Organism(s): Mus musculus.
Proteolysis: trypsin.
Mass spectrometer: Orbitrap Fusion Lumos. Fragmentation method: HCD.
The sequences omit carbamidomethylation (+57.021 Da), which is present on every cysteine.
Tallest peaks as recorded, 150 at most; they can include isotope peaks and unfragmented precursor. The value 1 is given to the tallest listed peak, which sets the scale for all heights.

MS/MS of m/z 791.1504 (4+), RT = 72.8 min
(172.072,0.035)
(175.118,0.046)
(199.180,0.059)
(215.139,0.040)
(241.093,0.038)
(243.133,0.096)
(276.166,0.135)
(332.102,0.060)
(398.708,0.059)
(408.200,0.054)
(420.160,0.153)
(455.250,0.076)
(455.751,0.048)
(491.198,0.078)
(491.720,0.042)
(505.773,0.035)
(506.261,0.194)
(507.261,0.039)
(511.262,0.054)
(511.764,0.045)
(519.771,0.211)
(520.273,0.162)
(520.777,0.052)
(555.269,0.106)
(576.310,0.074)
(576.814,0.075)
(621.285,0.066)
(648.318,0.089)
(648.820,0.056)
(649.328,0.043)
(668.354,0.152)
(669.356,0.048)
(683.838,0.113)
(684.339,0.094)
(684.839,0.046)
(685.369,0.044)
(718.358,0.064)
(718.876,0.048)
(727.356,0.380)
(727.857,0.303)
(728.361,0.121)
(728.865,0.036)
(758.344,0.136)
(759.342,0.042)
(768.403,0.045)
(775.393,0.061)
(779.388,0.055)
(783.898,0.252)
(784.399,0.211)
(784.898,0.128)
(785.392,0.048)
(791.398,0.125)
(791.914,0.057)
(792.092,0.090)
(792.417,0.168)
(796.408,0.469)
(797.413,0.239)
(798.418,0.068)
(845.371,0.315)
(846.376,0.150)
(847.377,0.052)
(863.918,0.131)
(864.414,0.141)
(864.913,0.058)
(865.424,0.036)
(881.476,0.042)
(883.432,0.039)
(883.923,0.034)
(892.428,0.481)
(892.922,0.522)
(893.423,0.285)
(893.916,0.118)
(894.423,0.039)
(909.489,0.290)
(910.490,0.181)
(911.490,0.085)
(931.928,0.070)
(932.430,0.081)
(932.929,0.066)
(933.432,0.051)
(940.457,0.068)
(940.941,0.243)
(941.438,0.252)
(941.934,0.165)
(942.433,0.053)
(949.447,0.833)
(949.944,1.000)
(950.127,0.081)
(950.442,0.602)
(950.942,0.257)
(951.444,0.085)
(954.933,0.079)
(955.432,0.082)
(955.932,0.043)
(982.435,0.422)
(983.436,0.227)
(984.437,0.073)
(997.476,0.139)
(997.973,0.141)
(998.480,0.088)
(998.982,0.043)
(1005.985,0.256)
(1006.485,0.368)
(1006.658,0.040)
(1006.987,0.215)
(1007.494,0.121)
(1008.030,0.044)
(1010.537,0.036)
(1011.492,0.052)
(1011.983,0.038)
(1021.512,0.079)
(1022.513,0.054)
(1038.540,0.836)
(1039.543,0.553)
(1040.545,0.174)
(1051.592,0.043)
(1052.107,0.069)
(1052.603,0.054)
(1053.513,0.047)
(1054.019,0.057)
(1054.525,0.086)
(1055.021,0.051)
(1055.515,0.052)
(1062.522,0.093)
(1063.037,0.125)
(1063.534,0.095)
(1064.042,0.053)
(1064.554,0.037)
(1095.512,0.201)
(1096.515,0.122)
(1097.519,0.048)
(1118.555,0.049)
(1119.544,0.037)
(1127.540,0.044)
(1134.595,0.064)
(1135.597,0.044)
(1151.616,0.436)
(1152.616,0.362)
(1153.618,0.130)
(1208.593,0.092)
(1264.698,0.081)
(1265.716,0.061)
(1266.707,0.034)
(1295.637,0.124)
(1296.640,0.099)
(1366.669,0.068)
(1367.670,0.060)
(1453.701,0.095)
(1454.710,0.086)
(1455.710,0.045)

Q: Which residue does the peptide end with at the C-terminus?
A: Arginine, R.

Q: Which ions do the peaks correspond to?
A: 175.118 y1 +R, 276.166 y2 +T, 506.261 y4 +TE, 621.285 y5 +D, 758.344 y6 +H, 845.371 y7 +S, 982.435 y8 +H, 491.720 y8²⁺, 1095.512 y9 +L, 1208.593 y10 +L, 1295.637 y11 +S, 648.318 y11²⁺, 1366.669 y12 +A, 683.838 y12²⁺, 1453.701 y13 +S, 727.356 y13²⁺, 783.898 y14²⁺ +L, 863.918 y15²⁺ +C, 892.428 y16²⁺ +G, 949.447 y17²⁺ +N, 1005.985 y18²⁺ +I, 1062.522 y19²⁺ +L, 172.072 b2 +NG, 408.200 b4 +VH, 555.269 b5 +F, 668.354 b6 +L, 796.408 b7 +Q, 398.708 b7²⁺, 909.489 b8 +L, 455.250 b8²⁺, 1038.540 b9 +E, 519.771 b9²⁺, 1151.616 b10 +L, 576.310 b10²⁺, 1264.698 b11 +I, 718.358 y13-H2O²⁺, 775.393 y14-NH3²⁺, 883.432 y16-H2O²⁺, 883.923 y16-NH3²⁺, 940.457 y17-H2O²⁺, 940.941 y17-NH3²⁺, 997.476 y18-NH3²⁺, 1053.513 y19-H2O²⁺, 1118.555 y20-NH3²⁺, 779.388 b7-NH3, 1021.512 b9-NH3, 511.262 b9-NH3²⁺, 1134.595 b10-NH3, 1010.537 a9, 1054.525 precursor³⁺, 215.139 internal LE-CO, 243.133 internal LE, 332.102 internal NGC, 455.751 b8²⁺+i, 507.261 y4+i, 511.764 b9-NH3²⁺+i, 520.273 b9²⁺+i, 520.777 b9²⁺+2i, 576.814 b10²⁺+i, 648.820 y11²⁺+i, 669.356 b6+i, 684.339 y12²⁺+i, 684.839 y12²⁺+2i, 727.857 y13²⁺+i, 728.361 y13²⁺+2i, 728.865 y13²⁺+3i, 759.342 y6+i, 784.399 y14²⁺+i, 784.898 y14²⁺+2i, 785.392 y14²⁺+3i, 797.413 b7+i, 798.418 b7+2i, 846.376 y7+i, 847.377 y7+2i, 864.414 y15²⁺+i, 864.913 y15²⁺+2i, 910.490 b8+i, 911.490 b8+2i, 941.438 y17-NH3²⁺+i, 941.934 y17-NH3²⁺+2i, 942.433 y17-NH3²⁺+3i, 949.944 y17²⁺+i, 950.442 y17²⁺+2i, 950.942 y17²⁺+3i, 983.436 y8+i, 984.437 y8+2i, 997.973 y18-NH3²⁺+i, 998.480 y18-NH3²⁺+2i, 998.982 y18-NH3²⁺+3i, 1006.485 y18²⁺+i, 1006.987 y18²⁺+2i, 1007.494 y18²⁺+3i, 1022.513 b9-NH3+i, 1039.543 b9+i, 1040.545 b9+2i, 1054.019 y19-H2O²⁺+i, 1096.515 y9+i, 1097.519 y9+2i, 1135.597 b10-NH3+i, 1152.616 b10+i, 1153.618 b10+2i, 1296.640 y11+i, 1367.670 y12+i, 1454.710 y13+i, 1455.710 y13+2i

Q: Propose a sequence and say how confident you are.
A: NGVHFLQLELINGCLSASLLHSHDTETR
Confidence: 0.99
Alternatives: none

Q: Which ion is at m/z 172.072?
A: m/z 172.072 represents b2, namely the first 2 residues (NG), charge 1+.